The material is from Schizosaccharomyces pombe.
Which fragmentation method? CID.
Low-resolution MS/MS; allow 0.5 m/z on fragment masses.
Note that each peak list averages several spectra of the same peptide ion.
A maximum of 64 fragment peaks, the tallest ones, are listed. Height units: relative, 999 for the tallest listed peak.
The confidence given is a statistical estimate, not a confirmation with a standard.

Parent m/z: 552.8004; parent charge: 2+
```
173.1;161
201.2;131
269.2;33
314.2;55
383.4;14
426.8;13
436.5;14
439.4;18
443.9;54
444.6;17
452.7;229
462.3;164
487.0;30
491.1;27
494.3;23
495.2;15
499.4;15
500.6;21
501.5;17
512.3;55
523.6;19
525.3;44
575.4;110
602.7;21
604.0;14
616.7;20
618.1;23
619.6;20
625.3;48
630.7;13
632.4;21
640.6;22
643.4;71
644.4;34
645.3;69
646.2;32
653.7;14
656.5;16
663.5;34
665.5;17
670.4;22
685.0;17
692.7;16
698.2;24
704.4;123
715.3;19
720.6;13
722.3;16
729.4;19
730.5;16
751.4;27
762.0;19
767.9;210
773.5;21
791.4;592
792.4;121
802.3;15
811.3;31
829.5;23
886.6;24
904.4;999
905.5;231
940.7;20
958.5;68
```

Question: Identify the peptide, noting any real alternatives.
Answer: SIISELWEK
Chance of being right: 0.99

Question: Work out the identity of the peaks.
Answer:
a2 173.1
b2 201.2
b3 314.2
y7^2 452.7
y3 462.3
b5-H2O 512.3
y4 575.4
b6-H2O 625.3
b6 643.4
b6+i 644.4
y5 704.4
y6-H2O 773.5
y6 791.4
y6+i 792.4
b7 829.5
y7-H2O 886.6
y7 904.4
y7+i 905.5
b8 958.5

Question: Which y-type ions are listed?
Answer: y3, y4, y5, y6 and y7.